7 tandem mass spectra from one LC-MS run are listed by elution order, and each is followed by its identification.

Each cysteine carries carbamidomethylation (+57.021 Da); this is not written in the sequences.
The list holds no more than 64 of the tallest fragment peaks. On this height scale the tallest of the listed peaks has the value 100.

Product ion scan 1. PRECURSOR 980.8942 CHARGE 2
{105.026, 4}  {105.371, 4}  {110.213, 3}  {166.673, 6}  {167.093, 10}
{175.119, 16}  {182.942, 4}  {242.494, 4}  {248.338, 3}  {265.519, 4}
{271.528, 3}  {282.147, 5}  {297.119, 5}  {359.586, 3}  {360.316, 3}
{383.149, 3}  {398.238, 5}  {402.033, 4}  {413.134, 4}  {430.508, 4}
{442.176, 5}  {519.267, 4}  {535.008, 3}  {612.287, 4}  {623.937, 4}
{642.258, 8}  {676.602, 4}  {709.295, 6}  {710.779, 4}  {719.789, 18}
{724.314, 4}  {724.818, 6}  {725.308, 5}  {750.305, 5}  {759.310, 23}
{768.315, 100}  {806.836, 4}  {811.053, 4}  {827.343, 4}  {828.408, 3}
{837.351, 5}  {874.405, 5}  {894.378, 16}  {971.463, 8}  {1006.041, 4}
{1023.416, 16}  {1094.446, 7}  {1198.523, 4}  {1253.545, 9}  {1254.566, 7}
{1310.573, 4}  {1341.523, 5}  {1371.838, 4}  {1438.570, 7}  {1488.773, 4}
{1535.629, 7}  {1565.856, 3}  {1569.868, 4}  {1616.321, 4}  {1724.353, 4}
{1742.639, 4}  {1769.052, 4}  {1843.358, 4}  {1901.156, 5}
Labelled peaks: 175.119 is y1, 709.295 is y6, 837.351 is y7, 894.378 is y8, 1023.416 is y9, 1094.446 is y10, 1341.523 is y12, 1438.570 is y13, 719.789 is y13(2+), 1535.629 is y14, 768.315 is y14(2+), 297.119 is b3, 710.779 is y13-18(2+), 759.310 is y14-18(2+), 282.147 is int. PPS, 442.176 is int. PPSC, 642.258 is int. PPSCAE
Proposed sequence: [-17.0265]-QQGEPPSCAEGQSCASER
Certainty: 0.99
PTMs: cyclisation to pyroglutamate on the N-terminus; Theoretical neutral mass: 1959.7687 Da; Matched intensity: 55%; Bonds covered: 10 of 17; Taxon: Homo sapiens; Order taken from the database: Q1-G3, S7-C8, S13-E17

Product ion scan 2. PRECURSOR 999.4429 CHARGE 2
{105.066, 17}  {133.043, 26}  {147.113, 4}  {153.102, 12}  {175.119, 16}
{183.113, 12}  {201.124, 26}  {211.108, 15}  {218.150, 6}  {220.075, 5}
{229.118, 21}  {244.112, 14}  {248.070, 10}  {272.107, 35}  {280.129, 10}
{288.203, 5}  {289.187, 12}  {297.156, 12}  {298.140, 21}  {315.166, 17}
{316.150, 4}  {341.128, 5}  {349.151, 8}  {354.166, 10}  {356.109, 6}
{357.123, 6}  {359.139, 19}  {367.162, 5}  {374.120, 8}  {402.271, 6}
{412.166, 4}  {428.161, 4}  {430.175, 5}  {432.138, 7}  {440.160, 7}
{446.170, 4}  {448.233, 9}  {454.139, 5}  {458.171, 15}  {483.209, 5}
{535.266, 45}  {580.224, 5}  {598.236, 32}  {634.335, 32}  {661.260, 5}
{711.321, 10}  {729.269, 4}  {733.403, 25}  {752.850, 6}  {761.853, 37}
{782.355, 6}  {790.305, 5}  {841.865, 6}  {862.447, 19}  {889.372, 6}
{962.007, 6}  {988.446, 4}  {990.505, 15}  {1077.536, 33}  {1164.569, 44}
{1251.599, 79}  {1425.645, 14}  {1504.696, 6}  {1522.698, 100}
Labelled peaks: 175.119 is y1, 288.203 is y2, 448.233 is y3, 535.266 is y4, 634.335 is y5, 733.403 is y6, 862.447 is y7, 990.505 is y8, 1077.536 is y9, 1164.569 is y10, 1251.599 is y11, 598.236 is b5-18, 729.269 is b6-18, 133.043 is imm. C(cam)
Proposed sequence: [+43.0058]-EVSCPMSSSQEVVSCLR
Certainty: 0.99
PTMs: carbamylation on the N-terminus; Theoretical neutral mass: 1996.8652 Da; Matched intensity: 39%; Bonds covered: 11 of 16; Taxon: Homo sapiens; Order taken from the database: E1-M6

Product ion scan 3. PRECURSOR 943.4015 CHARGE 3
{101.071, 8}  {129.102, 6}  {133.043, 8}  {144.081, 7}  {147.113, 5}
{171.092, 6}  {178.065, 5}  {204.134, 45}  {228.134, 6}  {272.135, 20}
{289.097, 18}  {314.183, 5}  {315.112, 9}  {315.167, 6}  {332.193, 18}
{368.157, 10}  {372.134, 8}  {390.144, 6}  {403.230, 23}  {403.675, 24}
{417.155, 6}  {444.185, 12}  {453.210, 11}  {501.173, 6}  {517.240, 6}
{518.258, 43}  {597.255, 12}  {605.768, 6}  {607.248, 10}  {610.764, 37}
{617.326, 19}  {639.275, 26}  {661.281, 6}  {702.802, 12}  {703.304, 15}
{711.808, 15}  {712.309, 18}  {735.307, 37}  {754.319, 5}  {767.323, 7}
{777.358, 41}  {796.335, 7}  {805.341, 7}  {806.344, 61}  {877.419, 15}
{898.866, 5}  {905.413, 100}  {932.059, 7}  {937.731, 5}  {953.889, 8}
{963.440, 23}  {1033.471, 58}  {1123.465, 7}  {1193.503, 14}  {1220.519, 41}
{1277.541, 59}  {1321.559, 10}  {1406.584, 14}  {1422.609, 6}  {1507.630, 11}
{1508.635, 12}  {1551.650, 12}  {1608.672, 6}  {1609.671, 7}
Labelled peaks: 147.113 is y1, 204.134 is y2, 332.193 is y3, 403.230 is y4, 518.258 is y5, 617.326 is y6, 777.358 is y7, 963.440 is y8, 1123.465 is y9, 1220.519 is y10, 610.764 is y10(2+), 1277.541 is y11, 639.275 is y11(2+), 1406.584 is y12, 1507.630 is y13, 754.319 is y13(2+), 272.135 is b2, 444.185 is b4, 607.248 is b5, 735.307 is b6, 368.157 is b6(2+), 806.344 is b7, 403.675 is b7(2+), 905.413 is b8, 453.210 is b8(2+), 1033.471 is b9, 517.240 is b9(2+), 1193.503 is b10, 597.255 is b10(2+), 1321.559 is b11, 661.281 is b11(2+), 1422.609 is b12, 711.808 is b12(2+), 1551.650 is b13, 1608.672 is b14, 129.102 is y1-18, 314.183 is y3-18, 315.167 is y3-17, 953.889 is y16-17(2+), 702.802 is b12-18(2+), 767.323 is b13-18(2+), 877.419 is a8, 937.731 is parent-17(3+), 228.134 is int. VQ, 289.097 is int. QC, 315.112 is int. GPC, 372.134 is int. CQT-18, 390.144 is int. CQT, 417.155 is int. QCQ, 101.071 is imm. Q, 133.043 is imm. C(cam), 703.304 is b12-18(2+) iso1, 712.309 is b12(2+) iso1, 1508.635 is y13 iso1, 1609.671 is b14 iso1
Proposed sequence: RN[+0.9840]GDYQAVQCQTEGPCWCVDAQGK
Certainty: 0.99
PTMs: deamidation on N2; Theoretical neutral mass: 2827.1748 Da; Matched intensity: 95%; Bonds covered: 21 of 23; Taxon: Homo sapiens; Order taken from the database: R1-N2, G3-D4

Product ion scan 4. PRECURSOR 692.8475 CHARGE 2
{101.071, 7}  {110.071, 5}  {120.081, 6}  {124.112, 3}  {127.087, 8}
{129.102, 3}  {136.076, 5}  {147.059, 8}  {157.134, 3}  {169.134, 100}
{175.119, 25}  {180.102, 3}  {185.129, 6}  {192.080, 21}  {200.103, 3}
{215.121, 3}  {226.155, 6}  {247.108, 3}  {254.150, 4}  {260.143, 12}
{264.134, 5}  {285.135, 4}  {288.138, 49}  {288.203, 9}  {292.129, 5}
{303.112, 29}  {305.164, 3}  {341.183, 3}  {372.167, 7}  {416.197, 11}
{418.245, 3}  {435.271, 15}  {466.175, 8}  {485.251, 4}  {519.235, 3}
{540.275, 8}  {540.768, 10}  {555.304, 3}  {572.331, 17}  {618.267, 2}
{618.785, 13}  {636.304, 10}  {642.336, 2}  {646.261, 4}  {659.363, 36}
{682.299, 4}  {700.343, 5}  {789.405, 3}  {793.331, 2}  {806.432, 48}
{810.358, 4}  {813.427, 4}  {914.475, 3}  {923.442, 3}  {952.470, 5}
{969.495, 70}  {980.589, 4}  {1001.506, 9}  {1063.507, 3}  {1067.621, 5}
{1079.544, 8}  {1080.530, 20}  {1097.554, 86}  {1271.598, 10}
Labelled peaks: 175.119 is y1, 288.203 is y2, 435.271 is y3, 572.331 is y4, 659.363 is y5, 806.432 is y6, 969.495 is y7, 485.251 is y7(2+), 1097.554 is y8, 288.138 is b2, 416.197 is b3, 418.245 is y3-17, 555.304 is y4-17, 642.336 is y5-17, 789.405 is y6-17, 952.470 is y7-17, 1079.544 is y8-18, 1080.530 is y8-17, 540.275 is y8-18(2+), 540.768 is y8-17(2+), 129.102 is a1, 260.143 is a2, 264.134 is int. QY-28, 285.135 is int. HF, 292.129 is int. QY, 372.167 is int. FSH, 519.235 is int. FSHF, 101.071 is imm. Q, 110.071 is imm. H, 120.081 is imm. F, 136.076 is imm. Y
Proposed sequence: [+43.0058]-IMQYFSHFIR
Certainty: 0.99
PTMs: carbamylation on the N-terminus; Theoretical neutral mass: 1383.6758 Da; Matched intensity: 62%; Bonds covered: 8 of 9; Taxon: Homo sapiens; Order taken from the database: I1-M2

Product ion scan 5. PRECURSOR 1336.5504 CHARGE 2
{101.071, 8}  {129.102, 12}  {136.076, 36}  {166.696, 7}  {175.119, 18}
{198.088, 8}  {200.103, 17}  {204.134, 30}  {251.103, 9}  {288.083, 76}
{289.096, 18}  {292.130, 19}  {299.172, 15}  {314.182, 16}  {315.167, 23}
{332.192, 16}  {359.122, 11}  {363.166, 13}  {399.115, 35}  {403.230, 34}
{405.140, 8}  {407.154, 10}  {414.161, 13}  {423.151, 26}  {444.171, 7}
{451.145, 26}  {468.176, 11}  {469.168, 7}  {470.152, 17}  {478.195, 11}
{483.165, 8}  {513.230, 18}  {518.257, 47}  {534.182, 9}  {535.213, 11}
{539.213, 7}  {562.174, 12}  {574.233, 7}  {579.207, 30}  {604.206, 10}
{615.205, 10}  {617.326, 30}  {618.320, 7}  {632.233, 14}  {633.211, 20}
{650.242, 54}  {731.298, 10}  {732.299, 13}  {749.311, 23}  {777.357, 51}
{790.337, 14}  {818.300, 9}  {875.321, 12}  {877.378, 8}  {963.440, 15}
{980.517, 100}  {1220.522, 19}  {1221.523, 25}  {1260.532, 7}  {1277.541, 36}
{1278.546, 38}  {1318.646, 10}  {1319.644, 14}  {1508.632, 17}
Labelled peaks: 204.134 is y2, 332.192 is y3, 403.230 is y4, 518.257 is y5, 617.326 is y6, 777.357 is y7, 963.440 is y8, 1220.522 is y10, 1277.541 is y11, 288.083 is b3, 451.145 is b4, 579.207 is b5, 650.242 is b6, 749.311 is b7, 877.378 is b8, 129.102 is y1-18, 314.182 is y3-18, 315.167 is y3-17, 562.174 is b5-17, 632.233 is b6-18, 633.211 is b6-17, 731.298 is b7-18, 423.151 is a4, 200.103 is int. QA, 289.096 is int. QC, 292.130 is int. YQ, 299.172 is int. QAV, 363.166 is int. YQA, 407.154 is int. DYQ, 444.171 is int. PCW, 478.195 is int. DYQA, 604.206 is int. PCWC, 818.300 is int. PCWCVD, 101.071 is imm. Q, 136.076 is imm. Y, 1221.523 is y10 iso1, 1278.546 is y11 iso1
Proposed sequence: N[+0.9840]GDYQAVQCQTEGPCWCVDAQGK
Certainty: 0.99
PTMs: deamidation on N1; Theoretical neutral mass: 2671.0737 Da; Matched intensity: 68%; Bonds covered: 15 of 22; Taxon: Homo sapiens; Order taken from the database: N1-D3, C9-E12, P14-C15, G22-K23

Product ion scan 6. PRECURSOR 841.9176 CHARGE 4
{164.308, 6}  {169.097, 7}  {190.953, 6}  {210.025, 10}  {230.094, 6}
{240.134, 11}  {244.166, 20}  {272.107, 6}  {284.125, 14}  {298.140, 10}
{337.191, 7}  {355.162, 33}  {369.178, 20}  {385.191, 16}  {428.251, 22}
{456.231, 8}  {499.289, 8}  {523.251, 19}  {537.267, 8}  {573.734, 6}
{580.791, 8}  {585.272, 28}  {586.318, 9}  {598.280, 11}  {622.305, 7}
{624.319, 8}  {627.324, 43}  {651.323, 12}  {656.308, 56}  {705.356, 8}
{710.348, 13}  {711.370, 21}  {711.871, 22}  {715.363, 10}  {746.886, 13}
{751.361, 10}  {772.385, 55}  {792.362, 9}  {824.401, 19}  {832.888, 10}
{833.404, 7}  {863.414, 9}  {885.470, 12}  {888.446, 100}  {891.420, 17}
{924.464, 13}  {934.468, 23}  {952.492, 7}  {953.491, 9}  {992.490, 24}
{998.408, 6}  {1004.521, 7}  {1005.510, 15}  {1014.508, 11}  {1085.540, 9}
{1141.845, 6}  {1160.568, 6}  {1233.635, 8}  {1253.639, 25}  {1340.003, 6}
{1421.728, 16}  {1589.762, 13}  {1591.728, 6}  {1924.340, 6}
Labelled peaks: 244.166 is y2, 428.251 is y4, 499.289 is y5, 586.318 is y6, 715.363 is y7, 772.385 is y8, 885.470 is y9, 1014.508 is y10, 1085.540 is y11, 1253.639 is y13, 627.324 is y13(2+), 1421.728 is y15, 711.370 is y15(2+), 746.886 is y16(2+), 888.446 is y19(2+), 585.272 is b5, 656.308 is b6, 824.401 is b8, 992.490 is b10, 1160.568 is b12, 1589.762 is b17, 169.097 is int. AP, 240.134 is int. APA, 284.125 is int. PGE, 298.140 is int. PAE, 355.162 is int. APGE, 369.178 is int. APAE, 523.251 is int. PGEAPA, 537.267 is int. PAPAEA, 711.871 is y15(2+) iso1
Proposed sequence: [+43.0058]-AEPMLAPAPAPAEATGAPGEAPAPAAELGESAPSPK
Certainty: 0.99
PTMs: carbamylation on the N-terminus; Theoretical neutral mass: 3363.6293 Da; Matched intensity: 68%; Bonds covered: 18 of 35; Taxon: Homo sapiens; Order taken from the database: A1-L5, P7-A8, P9-A10, P11-A12, E13-A17, P18-E20, P22-A23, P24-A25, P33-S34, P35-K36

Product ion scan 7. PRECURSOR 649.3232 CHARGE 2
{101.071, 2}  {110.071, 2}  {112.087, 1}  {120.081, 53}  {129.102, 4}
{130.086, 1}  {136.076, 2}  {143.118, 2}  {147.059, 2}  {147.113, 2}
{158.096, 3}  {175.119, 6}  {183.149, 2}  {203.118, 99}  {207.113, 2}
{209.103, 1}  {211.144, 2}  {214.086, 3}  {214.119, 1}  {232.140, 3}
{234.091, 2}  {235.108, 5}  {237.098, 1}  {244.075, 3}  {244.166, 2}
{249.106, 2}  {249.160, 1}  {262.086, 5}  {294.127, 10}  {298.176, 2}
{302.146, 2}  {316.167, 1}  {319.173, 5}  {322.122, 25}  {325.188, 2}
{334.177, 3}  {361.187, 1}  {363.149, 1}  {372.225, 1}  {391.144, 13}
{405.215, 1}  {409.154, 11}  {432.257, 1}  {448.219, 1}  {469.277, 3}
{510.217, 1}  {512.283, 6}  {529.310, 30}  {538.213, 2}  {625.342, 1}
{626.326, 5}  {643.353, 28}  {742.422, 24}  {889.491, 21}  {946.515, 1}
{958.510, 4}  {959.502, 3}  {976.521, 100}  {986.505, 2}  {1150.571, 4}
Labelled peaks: 175.119 is y1, 232.140 is y2, 319.173 is y3, 432.257 is y4, 529.310 is y5, 643.353 is y6, 742.422 is y7, 889.491 is y8, 976.521 is y9, 322.122 is b2, 409.154 is b3, 302.146 is y3-17, 512.283 is y5-17, 625.342 is y6-18, 626.326 is y6-17, 958.510 is y9-18, 959.502 is y9-17, 391.144 is b3-18, 538.213 is b4-18, 294.127 is a2, 183.149 is int. PL-28, 207.113 is int. SF-28, 211.144 is int. PL, 214.119 is int. VN, 235.108 is int. SF, 298.176 is int. PLS, 316.167 is int. SFV-18, 325.188 is int. NPL, 334.177 is int. SFV, 361.187 is int. FVN, 448.219 is int. SFVN, 112.087 is imm. R-17, 120.081 is imm. F
Proposed sequence: [+43.0058]-FMSFVNPLSGR
Certainty: 0.99
PTMs: carbamylation on the N-terminus; Theoretical neutral mass: 1296.6285 Da; Matched intensity: 71%; Bonds covered: 9 of 10; Taxon: Homo sapiens; Order taken from the database: F1-M2

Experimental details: Sample species: Homo sapiens. Experimental condition: clinical group: histologically normal; time: adult; material: heart; extract: SDS-PAGE gel protein fractionation; method: gel fractionation, LTQ Orbitrap Velos; fraction: 13. Protease: trypsin. How were the ions fragmented? By HCD.